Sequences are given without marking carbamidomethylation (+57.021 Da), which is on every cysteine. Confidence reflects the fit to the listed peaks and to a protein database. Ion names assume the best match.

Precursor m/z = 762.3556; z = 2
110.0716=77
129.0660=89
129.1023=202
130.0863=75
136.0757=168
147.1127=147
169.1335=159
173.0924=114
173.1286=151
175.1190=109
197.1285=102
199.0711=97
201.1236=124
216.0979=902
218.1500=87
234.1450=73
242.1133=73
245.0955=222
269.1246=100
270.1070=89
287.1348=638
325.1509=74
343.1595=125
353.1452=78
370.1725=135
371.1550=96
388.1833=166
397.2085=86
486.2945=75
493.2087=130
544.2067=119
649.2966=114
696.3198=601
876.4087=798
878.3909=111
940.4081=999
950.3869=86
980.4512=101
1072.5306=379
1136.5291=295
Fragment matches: 147.1127 [y1 +K], 234.1450 [y2 +S], 397.2085 [y3 +Y], 696.3198 [y6 +PSD], 940.4081 [y8 +PM(+15.99)], 1136.5291 [y10 +PV], 216.0979 [b2 +TN], 287.1348 [b3 +A], 388.1833 [b4 +T], 129.1023 [y1-H2O], 130.0863 [y1-NH3], 876.4087 [y8-CH4SO], 1072.5306 [y10-CH4SO], 199.0711 [b2-NH3], 269.1246 [b3-H2O], 270.1070 [b3-NH3], 370.1725 [b4-H2O], 371.1550 [b4-NH3], 169.1335 [PV-CO internal], 173.0924 [AT internal], 197.1285 [PV internal], 245.0955 [PM(+15.99) internal], 544.2067 [PM(+15.99)PSD internal], 136.0757 [imm(Y)]
First choice: TNATPVPM(+15.99)PSDYSK
Match confidence: 0.99
Theoretical neutral mass: 1522.6974 Da; Error: -0.5 ppm; Share of listed intensity explained: 81%; Bonds covered: 8 of 13; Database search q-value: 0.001; Measured neutral mass: 1522.697 Da; Order taken from the database: T1-N2, P5-V6, P7-M8, P9-D11

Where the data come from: The study covers Spodoptera frugiperda and Trichoplusia ni. The sample: strain: Sf21; material: cells; extract: tryptic peptides, high pH reversed-phase prefractionated; method: MaxQuant Andromeda peak list, HCD FTMS. Enzyme used for proteolysis: trypsin. Fragments with a clear isotope pattern were recalculated as singly charged ions.